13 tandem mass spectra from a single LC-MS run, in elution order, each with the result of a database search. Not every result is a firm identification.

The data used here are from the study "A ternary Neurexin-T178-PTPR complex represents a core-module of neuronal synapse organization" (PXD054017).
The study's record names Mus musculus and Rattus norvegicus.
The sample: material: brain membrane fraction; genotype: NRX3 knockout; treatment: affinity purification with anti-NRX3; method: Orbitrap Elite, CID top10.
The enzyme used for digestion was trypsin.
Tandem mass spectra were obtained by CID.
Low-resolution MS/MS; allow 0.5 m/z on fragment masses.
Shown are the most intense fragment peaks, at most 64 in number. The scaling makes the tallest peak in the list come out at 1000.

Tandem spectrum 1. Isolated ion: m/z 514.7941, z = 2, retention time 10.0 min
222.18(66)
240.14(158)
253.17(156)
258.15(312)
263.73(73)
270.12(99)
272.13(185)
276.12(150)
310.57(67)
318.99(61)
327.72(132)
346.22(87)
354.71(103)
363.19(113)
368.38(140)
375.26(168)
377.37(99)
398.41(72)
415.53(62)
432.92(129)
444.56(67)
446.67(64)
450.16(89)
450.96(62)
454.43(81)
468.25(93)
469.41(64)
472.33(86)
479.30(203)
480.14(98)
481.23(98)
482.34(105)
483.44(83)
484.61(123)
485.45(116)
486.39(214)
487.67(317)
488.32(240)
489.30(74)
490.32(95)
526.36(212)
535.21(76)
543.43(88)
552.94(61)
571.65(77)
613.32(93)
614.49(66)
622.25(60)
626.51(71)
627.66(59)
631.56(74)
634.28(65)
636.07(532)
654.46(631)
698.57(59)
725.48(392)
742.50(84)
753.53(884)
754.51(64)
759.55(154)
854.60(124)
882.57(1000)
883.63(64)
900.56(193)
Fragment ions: [(276.12, "y2 +EK"), (375.26, "y3 +V"), (631.56, "y5 +QQ"), (759.55, "y6 +Q"), (270.12, "b2 +LR"), (398.41, "b3 +Q"), (526.36, "b4 +Q"), (654.46, "b5 +Q"), (753.53, "b6 +V"), (882.57, "b7 +E"), (742.50, "y6-NH3"), (253.17, "b2-NH3"), (626.51, "a5"), (854.60, "a7"), (754.51, "b6 isotope"), (883.63, "b7 isotope")]
Candidates, best first:
#1 LRQQQVEK, probability 0.99

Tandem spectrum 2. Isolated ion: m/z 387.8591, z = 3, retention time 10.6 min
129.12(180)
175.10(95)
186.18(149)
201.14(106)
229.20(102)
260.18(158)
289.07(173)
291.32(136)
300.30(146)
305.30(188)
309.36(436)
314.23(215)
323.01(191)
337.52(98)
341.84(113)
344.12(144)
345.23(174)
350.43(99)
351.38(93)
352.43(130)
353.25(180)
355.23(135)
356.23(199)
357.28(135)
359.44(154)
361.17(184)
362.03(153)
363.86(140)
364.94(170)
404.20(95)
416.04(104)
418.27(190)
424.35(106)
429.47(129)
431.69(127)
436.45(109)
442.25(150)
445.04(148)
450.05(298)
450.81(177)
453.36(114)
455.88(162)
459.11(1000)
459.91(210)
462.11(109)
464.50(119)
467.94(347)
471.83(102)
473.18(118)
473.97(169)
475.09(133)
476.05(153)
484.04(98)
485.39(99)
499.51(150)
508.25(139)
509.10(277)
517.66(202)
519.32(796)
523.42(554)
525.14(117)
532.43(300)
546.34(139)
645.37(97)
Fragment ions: no assignments
Candidates, best first:
#1 EEEEQEKLK, probability 0.55
#2 QC[+57.0215]RTPC[+57.0215]ALR, probability 0.15
The fragments do not clearly separate these candidates.

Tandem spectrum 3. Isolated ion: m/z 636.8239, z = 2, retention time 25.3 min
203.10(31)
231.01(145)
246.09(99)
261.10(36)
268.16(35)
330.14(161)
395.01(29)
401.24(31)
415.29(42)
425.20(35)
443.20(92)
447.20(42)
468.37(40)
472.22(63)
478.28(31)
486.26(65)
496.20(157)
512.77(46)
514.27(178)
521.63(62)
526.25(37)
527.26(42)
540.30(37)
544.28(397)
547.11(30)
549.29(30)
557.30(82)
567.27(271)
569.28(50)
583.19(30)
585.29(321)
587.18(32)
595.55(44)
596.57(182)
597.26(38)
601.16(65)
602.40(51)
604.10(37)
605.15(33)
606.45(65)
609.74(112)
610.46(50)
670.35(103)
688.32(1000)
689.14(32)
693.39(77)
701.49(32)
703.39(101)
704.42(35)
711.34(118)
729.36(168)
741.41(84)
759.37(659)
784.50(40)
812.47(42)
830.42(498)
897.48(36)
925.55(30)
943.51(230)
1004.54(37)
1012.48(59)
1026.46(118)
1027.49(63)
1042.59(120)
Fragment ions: [(261.10, "y2 +NK"), (447.20, "y4 +GE"), (544.28, "y5 +P"), (688.32, "y7 +GS"), (759.37, "y8 +A"), (830.42, "y9 +A"), (943.51, "y10 +L"), (472.22, "y10++"), (1042.59, "y11 +V"), (231.01, "b2 +TE"), (330.14, "b3 +V"), (443.20, "b4 +L"), (514.27, "b5 +A"), (585.29, "b6 +A"), (729.36, "b8 +GS"), (1012.48, "b11 +PGE"), (526.25, "y5-H2O"), (527.26, "y5-NH3"), (670.35, "y7-H2O"), (741.41, "y8-H2O"), (812.47, "y9-H2O"), (925.55, "y10-H2O"), (425.20, "b4-H2O"), (496.20, "b5-H2O"), (567.27, "b6-H2O"), (711.34, "b8-H2O"), (203.10, "a2"), (415.29, "a4"), (486.26, "a5"), (557.30, "a6"), (689.14, "y7 isotope")]
Candidates, best first:
#1 TEVLAAGSPGENK, probability 0.99

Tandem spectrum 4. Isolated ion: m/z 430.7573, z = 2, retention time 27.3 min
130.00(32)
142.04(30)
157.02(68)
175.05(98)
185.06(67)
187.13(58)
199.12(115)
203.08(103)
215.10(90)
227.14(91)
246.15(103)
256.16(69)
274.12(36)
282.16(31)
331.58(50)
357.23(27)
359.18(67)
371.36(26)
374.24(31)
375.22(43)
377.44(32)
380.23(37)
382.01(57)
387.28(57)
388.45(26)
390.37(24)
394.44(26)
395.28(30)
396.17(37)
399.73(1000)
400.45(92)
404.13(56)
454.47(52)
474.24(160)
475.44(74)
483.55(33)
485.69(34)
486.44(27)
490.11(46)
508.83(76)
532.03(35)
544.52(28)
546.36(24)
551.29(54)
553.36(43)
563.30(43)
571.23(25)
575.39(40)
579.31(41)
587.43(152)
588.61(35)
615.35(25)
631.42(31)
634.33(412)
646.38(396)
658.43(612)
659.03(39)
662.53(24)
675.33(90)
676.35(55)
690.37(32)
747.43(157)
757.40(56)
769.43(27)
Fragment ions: [(375.22, "y3 +EVK"), (474.24, "y4 +V"), (587.43, "y5 +I"), (658.43, "y6 +A"), (203.08, "b2 +TT"), (274.12, "b3 +A"), (387.28, "b4 +I"), (486.44, "b5 +V"), (615.35, "b6 +E"), (357.23, "y3-H2O"), (185.06, "b2-H2O"), (256.16, "b3-H2O"), (175.05, "a2"), (246.15, "y2 or a3"), (588.61, "y5 isotope")]
Candidates, best first:
#1 TTAIVEVK, probability 0.99

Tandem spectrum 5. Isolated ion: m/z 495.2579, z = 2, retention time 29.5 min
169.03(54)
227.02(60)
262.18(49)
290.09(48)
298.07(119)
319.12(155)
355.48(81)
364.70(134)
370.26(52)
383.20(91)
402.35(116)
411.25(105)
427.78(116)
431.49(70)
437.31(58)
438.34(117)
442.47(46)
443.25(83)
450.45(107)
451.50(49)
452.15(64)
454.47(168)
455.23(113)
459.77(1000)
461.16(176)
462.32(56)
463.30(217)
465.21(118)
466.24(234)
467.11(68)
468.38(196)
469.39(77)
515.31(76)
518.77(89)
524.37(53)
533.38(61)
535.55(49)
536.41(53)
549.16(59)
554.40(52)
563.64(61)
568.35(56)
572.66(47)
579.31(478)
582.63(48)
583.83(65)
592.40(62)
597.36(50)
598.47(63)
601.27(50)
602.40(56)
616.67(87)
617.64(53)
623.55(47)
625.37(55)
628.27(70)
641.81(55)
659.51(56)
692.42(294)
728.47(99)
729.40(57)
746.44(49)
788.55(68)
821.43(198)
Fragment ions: [(262.18, "y2 +SR"), (319.12, "y3 +G"), (466.24, "y4 +M[+15.9949]"), (579.31, "y5 +L"), (692.42, "y6 +I"), (821.43, "y7 +E"), (459.77, "y8++ +P"), (169.03, "b2 +AP"), (298.07, "b3 +E"), (411.25, "b4 +I"), (524.37, "b5 +L"), (728.47, "b7 +M[+15.9949]G"), (402.35, "y7-H2O++"), (467.11, "y4 isotope"), (729.40, "b7 isotope")]
Candidates, best first:
#1 APEILM[+15.9949]GSR, probability 0.99

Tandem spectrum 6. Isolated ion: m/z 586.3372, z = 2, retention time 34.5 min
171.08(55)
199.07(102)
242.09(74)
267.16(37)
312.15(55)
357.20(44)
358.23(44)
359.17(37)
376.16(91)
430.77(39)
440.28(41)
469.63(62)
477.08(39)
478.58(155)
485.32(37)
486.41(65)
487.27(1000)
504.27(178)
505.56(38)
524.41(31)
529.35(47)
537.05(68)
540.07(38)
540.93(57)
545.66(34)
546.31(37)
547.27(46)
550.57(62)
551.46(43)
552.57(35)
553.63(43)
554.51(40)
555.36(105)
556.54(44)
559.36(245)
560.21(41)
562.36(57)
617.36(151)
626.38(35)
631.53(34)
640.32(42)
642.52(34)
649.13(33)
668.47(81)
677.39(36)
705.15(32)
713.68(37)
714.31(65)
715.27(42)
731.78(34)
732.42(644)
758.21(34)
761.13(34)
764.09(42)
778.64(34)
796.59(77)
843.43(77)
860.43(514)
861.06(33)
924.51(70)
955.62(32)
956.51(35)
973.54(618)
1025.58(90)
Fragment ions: [(376.16, "y3 +QTK"), (504.27, "y4 +Q"), (617.36, "y5 +L"), (732.42, "y6 +D"), (860.43, "y7 +Q"), (430.77, "y7++"), (973.54, "y8 +I"), (199.07, "b2 +VV"), (312.15, "b3 +I"), (440.28, "b4 +Q"), (555.36, "b5 +D"), (668.47, "b6 +L"), (796.59, "b7 +Q"), (924.51, "b8 +Q"), (1025.58, "b9 +T"), (714.31, "y6-H2O"), (843.43, "y7-NH3"), (955.62, "y8-H2O"), (956.51, "y8-NH3"), (171.08, "a2"), (487.27, "y8++ or y4-NH3"), (556.54, "b5 isotope")]
Candidates, best first:
#1 VVIQDLQQTK, probability 0.99

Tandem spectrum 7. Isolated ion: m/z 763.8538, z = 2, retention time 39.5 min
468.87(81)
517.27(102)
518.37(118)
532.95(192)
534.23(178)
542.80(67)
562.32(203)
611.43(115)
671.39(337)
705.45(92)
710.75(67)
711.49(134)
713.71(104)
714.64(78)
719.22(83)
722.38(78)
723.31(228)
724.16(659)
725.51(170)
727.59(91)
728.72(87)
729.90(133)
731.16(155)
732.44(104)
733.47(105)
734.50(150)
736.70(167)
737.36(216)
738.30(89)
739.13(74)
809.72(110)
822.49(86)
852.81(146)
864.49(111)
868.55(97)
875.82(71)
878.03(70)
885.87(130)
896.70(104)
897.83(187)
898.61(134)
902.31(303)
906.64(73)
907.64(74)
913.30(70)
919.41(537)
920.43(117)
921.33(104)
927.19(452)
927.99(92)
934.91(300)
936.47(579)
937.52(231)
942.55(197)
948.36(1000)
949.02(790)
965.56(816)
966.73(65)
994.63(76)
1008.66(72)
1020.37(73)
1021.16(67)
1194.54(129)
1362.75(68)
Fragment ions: [(705.45, "y6"), (868.55, "y7 +Y"), (965.56, "y8 +P"), (562.32, "b5"), (822.49, "b7 +PY"), (1008.66, "b8 +W"), (1194.54, "b10 +AD"), (542.80, "y9-H2O++"), (1362.75, "b12-H2O"), (534.23, "a5"), (966.73, "y8 isotope")]
Candidates, best first:
#1 [-17.0265]-QQANHPYWADSVK, probability 0.90

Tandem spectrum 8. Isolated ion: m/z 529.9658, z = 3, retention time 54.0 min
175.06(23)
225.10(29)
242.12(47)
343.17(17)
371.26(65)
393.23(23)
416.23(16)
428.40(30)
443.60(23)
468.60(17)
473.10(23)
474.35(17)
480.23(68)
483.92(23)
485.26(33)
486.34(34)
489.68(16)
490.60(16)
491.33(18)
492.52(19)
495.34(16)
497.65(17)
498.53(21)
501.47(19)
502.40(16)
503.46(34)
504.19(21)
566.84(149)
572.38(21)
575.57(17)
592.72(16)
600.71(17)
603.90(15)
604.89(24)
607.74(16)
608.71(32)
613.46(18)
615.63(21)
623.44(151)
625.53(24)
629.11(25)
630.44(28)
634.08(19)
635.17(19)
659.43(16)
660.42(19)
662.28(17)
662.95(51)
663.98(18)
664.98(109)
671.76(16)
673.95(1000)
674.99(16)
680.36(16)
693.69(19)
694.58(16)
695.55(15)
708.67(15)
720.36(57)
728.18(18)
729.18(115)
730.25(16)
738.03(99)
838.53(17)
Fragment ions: [(175.06, "y1 +R"), (371.26, "y6++"), (566.84, "y9++ +IYD"), (623.44, "y10++ +L"), (673.95, "y11++ +T"), (738.03, "y12++ +Q"), (242.12, "b2 +IQ"), (664.98, "y11-H2O++"), (225.10, "b2-NH3"), (729.18, "y12-H2O++ or y12-NH3++")]
Candidates, best first:
#1 IQTLIYDALERPR, probability 0.99

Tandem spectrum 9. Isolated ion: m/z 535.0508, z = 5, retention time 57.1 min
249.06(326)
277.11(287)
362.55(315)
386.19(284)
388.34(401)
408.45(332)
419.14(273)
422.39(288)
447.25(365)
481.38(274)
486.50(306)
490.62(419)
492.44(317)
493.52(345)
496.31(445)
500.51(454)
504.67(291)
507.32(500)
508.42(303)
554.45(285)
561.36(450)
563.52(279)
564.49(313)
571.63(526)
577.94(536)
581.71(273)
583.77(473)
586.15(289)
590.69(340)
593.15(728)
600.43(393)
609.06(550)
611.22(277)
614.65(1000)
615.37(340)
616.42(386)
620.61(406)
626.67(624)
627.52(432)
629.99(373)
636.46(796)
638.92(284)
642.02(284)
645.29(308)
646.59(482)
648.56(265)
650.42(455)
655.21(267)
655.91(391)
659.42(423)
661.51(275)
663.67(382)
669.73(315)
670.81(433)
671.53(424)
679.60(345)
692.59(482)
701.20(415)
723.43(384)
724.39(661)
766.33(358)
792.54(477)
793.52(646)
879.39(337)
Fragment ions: [(723.43, "y6"), (701.20, "y13++"), (583.77, "y11++ or b15+++"), (636.46, "y5 or b10++")]
Candidates, best first:
#1 NHHVHLYPWSSFDGAEASNFDIK, probability 0.90

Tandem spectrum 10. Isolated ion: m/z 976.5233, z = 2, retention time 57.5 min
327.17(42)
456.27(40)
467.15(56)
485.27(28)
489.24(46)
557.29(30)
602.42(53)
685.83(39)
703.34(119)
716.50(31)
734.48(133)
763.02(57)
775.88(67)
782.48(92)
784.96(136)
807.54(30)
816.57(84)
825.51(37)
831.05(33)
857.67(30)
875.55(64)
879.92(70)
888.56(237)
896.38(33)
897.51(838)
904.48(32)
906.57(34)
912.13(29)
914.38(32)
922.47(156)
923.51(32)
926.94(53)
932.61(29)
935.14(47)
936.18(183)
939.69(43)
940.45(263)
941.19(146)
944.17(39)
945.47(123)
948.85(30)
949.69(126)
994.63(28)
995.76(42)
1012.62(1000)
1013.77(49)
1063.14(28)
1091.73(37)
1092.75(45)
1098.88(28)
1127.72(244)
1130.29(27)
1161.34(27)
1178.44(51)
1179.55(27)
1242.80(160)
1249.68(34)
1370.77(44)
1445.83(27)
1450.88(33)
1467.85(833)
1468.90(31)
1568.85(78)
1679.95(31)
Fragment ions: [(489.24, "y4"), (602.42, "y5 +L"), (703.34, "y6 +T"), (816.57, "y7 +L"), (1012.62, "y9 +PV"), (1127.72, "y10 +D"), (1242.80, "y11 +D"), (1370.77, "y12 +K"), (685.83, "y12++"), (1467.85, "y13 +P"), (734.48, "y13++"), (1568.85, "y14 +T"), (784.96, "y14++"), (897.51, "y16++ +PQ"), (485.27, "b5"), (825.51, "b8 +PKD"), (940.45, "b9 +D"), (1249.68, "b12 +PVL"), (994.63, "y9-H2O"), (1450.88, "y13-NH3"), (1679.95, "y15-NH3"), (888.56, "y16-H2O++"), (807.54, "b8-H2O"), (922.47, "b9-H2O"), (1445.83, "b14-H2O"), (1013.77, "y9 isotope"), (1468.90, "y13 isotope")]
Candidates, best first:
#1 GTPQTPKDDPVLTLLSNR, probability 0.99

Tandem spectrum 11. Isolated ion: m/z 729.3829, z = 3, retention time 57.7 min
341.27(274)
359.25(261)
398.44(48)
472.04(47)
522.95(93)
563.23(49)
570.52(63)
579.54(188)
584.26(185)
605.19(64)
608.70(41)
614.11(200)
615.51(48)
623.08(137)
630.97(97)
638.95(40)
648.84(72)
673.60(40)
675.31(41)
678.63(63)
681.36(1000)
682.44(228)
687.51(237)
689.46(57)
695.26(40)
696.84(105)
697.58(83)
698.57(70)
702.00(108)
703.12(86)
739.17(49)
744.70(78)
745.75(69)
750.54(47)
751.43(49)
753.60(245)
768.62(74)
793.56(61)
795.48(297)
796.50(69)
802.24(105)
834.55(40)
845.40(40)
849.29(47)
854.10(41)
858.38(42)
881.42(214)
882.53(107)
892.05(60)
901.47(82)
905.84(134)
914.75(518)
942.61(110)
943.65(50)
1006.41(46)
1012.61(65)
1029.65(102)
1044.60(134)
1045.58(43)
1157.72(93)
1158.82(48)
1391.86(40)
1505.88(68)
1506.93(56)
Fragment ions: [(359.25, "y3 +PSR"), (584.26, "y5 +PQ"), (681.36, "y6 +P"), (795.48, "y7 +N"), (398.44, "y7++"), (942.61, "y8 +F"), (472.04, "y8++"), (1029.65, "y9 +S"), (697.58, "b7"), (768.62, "b8 +A"), (881.42, "b9 +L"), (1044.60, "b10 +Y"), (522.95, "b10++"), (1157.72, "b11 +L"), (579.54, "b11++"), (623.08, "b12++ +S"), (1391.86, "b13 +F"), (696.84, "b13++"), (1505.88, "b14 +N"), (753.60, "b14++"), (802.24, "b15++ +P"), (914.75, "b17++ +PQ"), (1012.61, "y9-NH3"), (750.54, "b8-H2O"), (751.43, "b8-NH3"), (570.52, "b11-H2O++"), (614.11, "b12-H2O++"), (687.51, "b13-H2O++"), (341.27, "y3-H2O or y6++"), (682.44, "y6 isotope"), (796.50, "y7 isotope"), (882.53, "b9 isotope"), (943.65, "y8 isotope"), (1045.58, "b10 isotope"), (1158.82, "b11 isotope"), (1506.93, "b14 isotope")]
Candidates, best first:
#1 RSLPAGDALYLSFNPPQPSR, probability 0.99

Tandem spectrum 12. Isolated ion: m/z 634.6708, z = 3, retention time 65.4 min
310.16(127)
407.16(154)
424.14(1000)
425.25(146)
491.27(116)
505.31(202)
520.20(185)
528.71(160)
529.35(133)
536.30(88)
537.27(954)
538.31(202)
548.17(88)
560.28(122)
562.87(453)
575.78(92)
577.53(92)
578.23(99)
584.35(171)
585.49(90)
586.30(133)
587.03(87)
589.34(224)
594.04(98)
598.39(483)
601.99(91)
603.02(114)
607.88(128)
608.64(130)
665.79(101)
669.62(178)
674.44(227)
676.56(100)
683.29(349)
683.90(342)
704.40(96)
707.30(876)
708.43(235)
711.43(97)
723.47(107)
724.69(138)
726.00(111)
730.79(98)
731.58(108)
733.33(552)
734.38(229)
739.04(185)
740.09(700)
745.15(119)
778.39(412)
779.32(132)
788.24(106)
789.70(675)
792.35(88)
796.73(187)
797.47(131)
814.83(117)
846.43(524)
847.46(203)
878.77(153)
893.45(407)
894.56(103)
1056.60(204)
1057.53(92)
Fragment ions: [(310.16, "y2 +YK"), (424.14, "y3 +N"), (537.27, "y4 +L"), (707.30, "y6 +AV"), (778.39, "y7 +A"), (893.45, "y8 +D"), (528.71, "y9++ +Y"), (586.30, "b6"), (733.33, "b7 +F"), (846.43, "b8 +I"), (505.31, "b9++ +Y"), (562.87, "b10++ +D"), (598.39, "b11++ +A"), (683.29, "b13++ +AV"), (740.09, "b14++ +L"), (407.16, "y3-NH3"), (674.44, "b13-H2O++"), (425.25, "y3 isotope"), (538.31, "y4 isotope"), (708.43, "y6 isotope"), (734.38, "b7 isotope"), (779.32, "y7 isotope"), (847.46, "b8 isotope"), (894.56, "y8 isotope")]
Candidates, best first:
#1 TGKLDAFIYDAAVLNYK, probability 0.99

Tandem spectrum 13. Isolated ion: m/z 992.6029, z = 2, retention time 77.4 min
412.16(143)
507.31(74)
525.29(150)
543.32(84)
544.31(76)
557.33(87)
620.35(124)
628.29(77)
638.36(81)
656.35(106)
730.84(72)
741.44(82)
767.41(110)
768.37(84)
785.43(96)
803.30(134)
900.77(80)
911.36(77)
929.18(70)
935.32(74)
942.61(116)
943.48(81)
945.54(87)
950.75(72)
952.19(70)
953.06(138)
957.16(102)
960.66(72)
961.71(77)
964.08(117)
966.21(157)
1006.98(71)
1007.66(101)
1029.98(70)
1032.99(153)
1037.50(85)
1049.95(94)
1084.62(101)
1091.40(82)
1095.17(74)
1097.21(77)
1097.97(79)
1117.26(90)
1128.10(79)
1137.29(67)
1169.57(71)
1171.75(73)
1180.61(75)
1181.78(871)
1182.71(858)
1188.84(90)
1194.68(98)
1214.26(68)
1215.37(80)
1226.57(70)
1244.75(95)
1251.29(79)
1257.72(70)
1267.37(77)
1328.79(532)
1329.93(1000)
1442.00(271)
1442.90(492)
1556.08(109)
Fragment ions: [(557.33, "y5"), (741.44, "y7 +LA"), (1084.62, "y10 +VMI"), (1181.78, "y11 +P"), (1328.79, "y12 +F"), (1442.00, "y13 +I"), (543.32, "b6"), (656.35, "b7 +I"), (803.30, "b8 +F"), (412.16, "b5-H2O"), (525.29, "b6-H2O"), (638.36, "b7-H2O"), (785.43, "b8-H2O")]
Candidates, best first:
#1 STVAAIIFPVMILALVAVR, probability 0.90